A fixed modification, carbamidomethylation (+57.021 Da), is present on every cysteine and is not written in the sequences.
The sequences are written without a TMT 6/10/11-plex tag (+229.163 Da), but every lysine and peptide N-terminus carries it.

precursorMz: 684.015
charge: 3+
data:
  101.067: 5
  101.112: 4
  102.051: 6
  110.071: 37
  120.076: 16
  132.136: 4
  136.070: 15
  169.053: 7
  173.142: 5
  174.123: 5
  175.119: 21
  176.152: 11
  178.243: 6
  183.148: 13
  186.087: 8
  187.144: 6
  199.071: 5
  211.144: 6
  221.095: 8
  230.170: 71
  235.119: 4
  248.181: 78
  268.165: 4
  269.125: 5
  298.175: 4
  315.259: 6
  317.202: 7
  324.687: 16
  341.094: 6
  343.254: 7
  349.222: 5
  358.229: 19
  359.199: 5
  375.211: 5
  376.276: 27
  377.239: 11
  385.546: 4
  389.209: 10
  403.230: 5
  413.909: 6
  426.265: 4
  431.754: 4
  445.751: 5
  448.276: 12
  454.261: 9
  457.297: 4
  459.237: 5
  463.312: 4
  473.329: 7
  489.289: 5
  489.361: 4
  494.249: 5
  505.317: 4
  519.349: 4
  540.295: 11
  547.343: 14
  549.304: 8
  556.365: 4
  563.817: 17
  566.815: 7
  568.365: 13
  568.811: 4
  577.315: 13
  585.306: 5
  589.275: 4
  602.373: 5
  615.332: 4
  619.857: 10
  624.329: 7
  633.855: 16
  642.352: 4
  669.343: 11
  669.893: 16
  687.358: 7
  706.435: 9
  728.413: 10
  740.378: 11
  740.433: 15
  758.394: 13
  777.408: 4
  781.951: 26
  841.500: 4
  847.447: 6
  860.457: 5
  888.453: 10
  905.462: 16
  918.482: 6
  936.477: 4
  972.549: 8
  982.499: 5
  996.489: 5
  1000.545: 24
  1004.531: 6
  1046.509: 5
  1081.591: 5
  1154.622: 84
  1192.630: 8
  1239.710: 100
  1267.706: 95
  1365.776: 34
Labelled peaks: cleaved tag at 230.170, immonium H at 110.071, y(1) at 175.119, b(1) at 358.229, y(7) at 905.462, b(3) at 568.365, y(6) at 758.394, y(5)-H2O at 669.343, y(4) at 540.295, y(6)-H2O at 740.378, y(5) at 687.358, y(8) at 1004.531, b(7)-CH4SO at 982.499, y(3) at 403.230, b(7) at 1046.509
Ranking: {"QPLDM[Oxidation]SEVFAFHLDR": "90%"}
Chemical formula: C89[13C]4H141N22[15N]O27S; Calculated monoisotopic mass: 2049.0193 Da; Source protein: Golgi-associated kinase 1B (GASK1B, Q6UWH4); Protein's organism: Homo sapiens; Stretches of unproven order: P2-L3, D4-E7, L13-D14

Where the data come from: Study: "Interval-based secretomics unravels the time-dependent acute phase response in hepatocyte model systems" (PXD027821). Source organism: Homo sapiens. Experimental condition: material: secretome (cell culture supernatant). enzyme=trypsin. These spectra were measured on Q Exactive.